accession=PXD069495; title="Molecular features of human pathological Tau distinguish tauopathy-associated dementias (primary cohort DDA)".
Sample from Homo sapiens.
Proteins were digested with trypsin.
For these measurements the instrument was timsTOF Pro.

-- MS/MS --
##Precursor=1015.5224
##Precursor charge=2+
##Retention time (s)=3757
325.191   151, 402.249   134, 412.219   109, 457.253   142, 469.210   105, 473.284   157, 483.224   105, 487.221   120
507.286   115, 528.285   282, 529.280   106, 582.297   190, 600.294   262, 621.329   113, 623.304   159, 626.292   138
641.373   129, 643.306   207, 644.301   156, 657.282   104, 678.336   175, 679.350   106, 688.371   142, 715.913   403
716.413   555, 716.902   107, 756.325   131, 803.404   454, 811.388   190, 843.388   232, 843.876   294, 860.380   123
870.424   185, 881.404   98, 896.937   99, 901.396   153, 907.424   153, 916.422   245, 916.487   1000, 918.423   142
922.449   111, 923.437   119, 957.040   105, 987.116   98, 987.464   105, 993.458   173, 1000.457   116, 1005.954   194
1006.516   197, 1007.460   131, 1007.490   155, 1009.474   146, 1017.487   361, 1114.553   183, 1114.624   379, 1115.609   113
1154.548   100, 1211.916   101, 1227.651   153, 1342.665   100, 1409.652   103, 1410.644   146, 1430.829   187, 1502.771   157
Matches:
- LTQNADC(pam)VVVLDNTALNR, 90%
Mods: propionamide on C7 | Elemental formula: C84H144N26O30S | Monoisotopic mass: 2029.0262 Da | Precursor error: +2.0 ppm | Matched intensity: 34% | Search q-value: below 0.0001 | Measured neutral mass: 2029.030 Da
Ions assigned:
916.487	y(8)
803.404	y(7)
1114.624	y(10)
528.285	b(5)
916.422	b(8)
643.306	b(6)
1006.516	precursor-H2O++
1114.553	b(10)
473.284	y(4)
1502.771	y(13)
1227.651	b(11)
325.191	b(3)-H2O
688.371	y(6)
402.249	y(3)
1342.665	b(12)